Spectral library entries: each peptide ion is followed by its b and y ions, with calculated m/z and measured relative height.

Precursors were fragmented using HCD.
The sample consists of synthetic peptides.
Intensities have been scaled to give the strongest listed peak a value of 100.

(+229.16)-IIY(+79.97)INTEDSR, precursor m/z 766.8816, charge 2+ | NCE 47
175.119,33 y1
262.151,100 y2
343.254,46 b1
377.178,9 y3
456.338,36 b2
506.221,2 y4
607.268,3 y5
699.368,18 b3
721.311,3 y6
812.452,3 b4
834.395,1 y7
926.495,2 b5

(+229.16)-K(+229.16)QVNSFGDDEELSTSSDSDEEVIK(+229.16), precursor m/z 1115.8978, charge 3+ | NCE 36
376.276,51 y1
464.803,8 b4^2
489.360,35 y2
508.319,7 b5^2
581.853,14 b6^2
587.428,10 b1
588.428,20 y3
610.364,10 b7^2
667.877,26 b8^2
715.487,6 b2
717.471,13 y4
725.391,59 b9^2
789.912,45 b10^2
814.555,7 b3
846.513,15 y5
854.433,100 b11^2
910.975,24 b12^2
928.598,11 b4
954.491,14 b13^2
961.540,12 y6
1048.572,23 y7
1162.698,7 b6
1163.599,9 y8
1250.631,19 y9
1337.663,19 y10
1438.711,15 y11
1525.743,17 y12

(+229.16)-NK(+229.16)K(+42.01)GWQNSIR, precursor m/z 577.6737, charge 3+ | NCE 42
175.119,100 y1
288.203,11 y2
344.213,20 b1
351.239,12 b2^2
375.235,9 y3
436.292,28 b3^2
464.803,40 b4^2
489.278,14 y4
557.842,32 b5^2
617.337,13 y5
621.872,35 b6^2
678.893,35 b7^2
694.404,9 y9^2
701.471,2 b2
722.409,12 b8^2
803.416,9 y6
860.437,20 y7
928.598,3 b4
1030.543,11 y8

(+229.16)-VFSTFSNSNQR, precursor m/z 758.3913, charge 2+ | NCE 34
175.119,32 y1
303.178,8 y2
329.239,100 b1
417.220,5 y3
476.307,34 b2
504.252,8 y4
563.339,19 b3
618.295,5 y5
664.387,21 b4
705.327,13 y6
811.455,22 b5
852.396,15 y7
898.487,13 b6
953.444,14 y8
1012.530,10 b7
1040.476,28 y9
1099.562,6 b8
1187.544,72 y10
1213.605,7 b9
1341.664,9 b10

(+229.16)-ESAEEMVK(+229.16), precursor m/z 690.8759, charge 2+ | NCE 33
359.213,73 b1
376.276,100 y1
446.245,32 b2
475.344,39 y2
517.282,28 b3
606.385,49 y3
646.325,48 b4
735.427,39 y4
775.367,80 b5
864.470,23 y5
906.408,64 b6
935.507,27 y6
1005.476,51 b7
1022.539,58 y7

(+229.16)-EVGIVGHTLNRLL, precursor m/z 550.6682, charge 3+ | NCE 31
132.102,4 y1
433.764,45 y7^2
458.281,5 b2
461.271,31 b7^2
462.275,26 y8^2
511.809,36 y9^2
515.303,42 b3
568.351,5 y10^2
628.387,100 b4
727.455,35 b5
729.462,92 y6
784.477,74 b6
866.521,18 y7
923.542,28 y8
1022.583,6 b8

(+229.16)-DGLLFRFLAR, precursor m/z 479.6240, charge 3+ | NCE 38
175.119,66 y1
246.156,11 y2
253.658,2 y4^2
331.708,4 y5^2
345.197,18 b1
359.240,18 y3
402.219,37 b2
405.243,6 y6^2
461.785,5 y7^2
466.282,38 b6^2
506.309,54 y4
515.303,100 b3
518.327,3 y8^2
539.816,23 b7^2
546.837,95 y9^2
596.358,35 b8^2
628.387,57 b4
631.877,33 b9^2
775.455,7 b5
809.478,1 y6

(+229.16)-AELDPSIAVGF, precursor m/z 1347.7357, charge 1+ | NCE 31
301.207,4 b1
430.250,13 b2
543.334,9 b3
658.361,100 b4
690.382,2 y7
755.414,2 b5
842.446,14 b6
955.530,14 b7
1026.567,21 b8
1125.635,9 b9
1182.657,3 b10

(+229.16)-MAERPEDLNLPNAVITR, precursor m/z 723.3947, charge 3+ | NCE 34
175.119,50 y1
359.199,33 b4^2
529.761,100 b7^2
561.290,33 b3
643.324,33 b9^2
699.866,17 b10^2
770.452,83 y7
1110.663,33 y10

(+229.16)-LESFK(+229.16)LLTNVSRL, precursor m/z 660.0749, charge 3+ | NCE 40
132.102,6 y1
288.203,12 y2
343.254,58 b1
375.235,15 y3
472.297,58 b2
474.303,12 y4
532.331,100 b5^2
559.329,27 b3
588.346,21 y5
588.873,91 b6^2
636.914,9 y9^2
645.415,55 b7^2
689.394,42 y6
695.939,33 b8^2
706.397,12 b4
710.448,6 y10^2
752.961,76 b9^2
753.964,33 y11^2
802.478,42 y7
818.485,36 y12^2
846.011,24 b11^2
915.562,21 y8